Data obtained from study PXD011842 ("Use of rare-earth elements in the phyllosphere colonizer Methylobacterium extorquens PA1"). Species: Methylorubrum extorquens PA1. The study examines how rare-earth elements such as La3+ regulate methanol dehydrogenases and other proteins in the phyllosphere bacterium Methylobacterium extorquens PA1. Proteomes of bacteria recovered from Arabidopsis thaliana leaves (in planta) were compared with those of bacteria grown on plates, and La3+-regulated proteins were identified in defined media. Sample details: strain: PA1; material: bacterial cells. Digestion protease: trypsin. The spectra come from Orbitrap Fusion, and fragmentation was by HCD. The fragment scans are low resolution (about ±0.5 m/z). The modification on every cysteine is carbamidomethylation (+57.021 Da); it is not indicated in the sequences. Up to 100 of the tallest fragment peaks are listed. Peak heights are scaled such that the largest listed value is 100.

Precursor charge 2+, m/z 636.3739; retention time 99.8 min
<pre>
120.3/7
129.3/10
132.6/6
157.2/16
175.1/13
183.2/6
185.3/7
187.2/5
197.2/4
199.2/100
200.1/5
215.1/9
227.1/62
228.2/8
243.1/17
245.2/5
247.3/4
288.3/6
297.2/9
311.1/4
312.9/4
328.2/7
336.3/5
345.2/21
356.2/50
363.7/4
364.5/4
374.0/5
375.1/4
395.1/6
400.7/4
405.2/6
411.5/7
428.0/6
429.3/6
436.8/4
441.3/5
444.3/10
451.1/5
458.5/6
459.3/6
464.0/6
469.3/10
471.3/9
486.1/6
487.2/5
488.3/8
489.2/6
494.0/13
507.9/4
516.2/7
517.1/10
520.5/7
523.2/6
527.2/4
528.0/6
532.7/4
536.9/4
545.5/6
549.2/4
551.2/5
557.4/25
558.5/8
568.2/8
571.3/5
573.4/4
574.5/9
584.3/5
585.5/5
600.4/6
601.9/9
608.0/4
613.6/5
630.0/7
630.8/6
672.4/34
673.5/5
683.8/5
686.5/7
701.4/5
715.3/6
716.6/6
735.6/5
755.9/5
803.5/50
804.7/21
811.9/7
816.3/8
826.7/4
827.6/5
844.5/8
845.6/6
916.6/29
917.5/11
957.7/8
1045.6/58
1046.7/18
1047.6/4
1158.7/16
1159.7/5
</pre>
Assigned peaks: a2 = 199.2, b2 = 227.1, y9 = 1045.6, b3 = 356.2, y7 = 803.5, y6 = 672.4, y8 = 916.6, y5 = 557.4, y7 iso1 = 804.7, y3 = 345.2, y9 iso1 = 1046.7, y10 = 1158.7, y1-H2O = 157.2, y1 = 175.1, y8 iso1 = 917.5, y4 = 444.3, b4 = 469.3, y5 iso1 = 558.5, b6 = 715.3, b5 = 600.4, y2 = 288.3, y6 iso1 = 673.5, y10 iso1 = 1159.7, a4 = 441.3
Best candidate: ILELMDLVGIR (99%)
Monoisotopic mass: 1270.7319 Da
Matched intensity: 56%
Bonds covered: 10 of 10
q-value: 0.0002
Neutral mass: 1270.733 Da
Residues whose order the peaks leave open: none